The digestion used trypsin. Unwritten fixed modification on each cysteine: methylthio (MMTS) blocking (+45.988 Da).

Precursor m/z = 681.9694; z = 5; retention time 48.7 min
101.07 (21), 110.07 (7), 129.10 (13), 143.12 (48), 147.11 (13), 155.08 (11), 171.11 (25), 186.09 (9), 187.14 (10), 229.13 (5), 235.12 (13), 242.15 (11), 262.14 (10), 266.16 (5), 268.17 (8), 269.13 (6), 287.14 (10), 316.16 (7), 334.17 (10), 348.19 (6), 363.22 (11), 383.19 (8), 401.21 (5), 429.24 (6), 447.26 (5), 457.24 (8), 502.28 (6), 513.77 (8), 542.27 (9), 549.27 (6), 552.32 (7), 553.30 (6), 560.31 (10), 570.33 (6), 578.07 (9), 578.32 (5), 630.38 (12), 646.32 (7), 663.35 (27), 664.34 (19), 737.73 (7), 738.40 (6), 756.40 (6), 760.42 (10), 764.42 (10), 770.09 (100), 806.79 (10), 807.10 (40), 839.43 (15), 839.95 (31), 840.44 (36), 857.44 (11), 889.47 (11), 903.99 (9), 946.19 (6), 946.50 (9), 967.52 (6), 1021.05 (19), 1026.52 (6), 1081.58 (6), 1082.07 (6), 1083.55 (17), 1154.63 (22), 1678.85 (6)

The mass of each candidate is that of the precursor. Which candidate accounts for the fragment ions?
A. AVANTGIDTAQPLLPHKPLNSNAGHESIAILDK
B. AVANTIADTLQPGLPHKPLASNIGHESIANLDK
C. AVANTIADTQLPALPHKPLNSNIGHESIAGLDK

Option B: AVANTIADTLQPGLPHKPLASNIGHESIANLDK. b and y ions matched: 10 for A, 22 for B and 14 for C.

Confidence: 99%
Peak labels:
Imm-Q: 101.07
Imm-H: 110.07
y1-H2O: 129.10
a2: 143.12
y1: 147.11
internal PG: 155.08
b2: 171.11
internal AN: 186.09
internal PH: 235.12
b3: 242.15
y2: 262.14
internal HK: 266.16
internal PGL: 268.17
internal ANT-H2O: 269.13
internal ANT: 287.14
internal PHK: 363.22
internal TIAD: 401.21
b5: 457.24
internal PGLPH: 502.28
y9++: 513.77
y10++: 542.27
b6-H2O: 552.32
b6-NH3: 553.30
y5: 560.31
b6: 570.33
internal PGLPHK: 630.38
y21+++: 737.73
b8: 756.40
y7: 760.42
y22+++: 770.09
b9-H2O: 839.43
y16++: 839.95
b9: 857.44
y8: 889.47
y17++: 903.99
y27+++: 946.19
y19++: 1021.05
y9: 1026.52
y10: 1083.55
y22++: 1154.63